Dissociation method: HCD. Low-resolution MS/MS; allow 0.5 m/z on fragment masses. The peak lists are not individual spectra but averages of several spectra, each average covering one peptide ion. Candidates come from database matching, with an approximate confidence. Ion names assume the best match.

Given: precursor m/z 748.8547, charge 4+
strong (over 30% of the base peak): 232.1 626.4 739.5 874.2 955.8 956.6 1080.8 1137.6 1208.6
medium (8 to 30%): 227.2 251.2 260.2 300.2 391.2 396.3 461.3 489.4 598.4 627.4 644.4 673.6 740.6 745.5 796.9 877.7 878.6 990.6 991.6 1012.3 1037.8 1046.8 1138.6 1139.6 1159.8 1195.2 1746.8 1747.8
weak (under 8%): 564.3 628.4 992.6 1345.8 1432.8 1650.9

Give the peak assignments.
  232.1 b3
  260.2 y2
  626.4 y6-H2O
  644.4 y6
  673.6 y12²⁺
  745.5 y7
  796.9 y14²⁺ or y21³⁺
  874.2 y16²⁺
  955.8 y17²⁺
  990.6 y9
  991.6 y9+i
  1012.3 y18²⁺
  1080.8 y19²⁺
  1137.6 y10
  1138.6 y10+i
  1208.6 y11
  1345.8 y12
  1432.8 y13
  1746.8 y16
  1747.8 y16+i

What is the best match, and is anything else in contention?
SSGIPYEVHIYPGC(cam)SHAFMNTSPEALK
Match probability: 0.99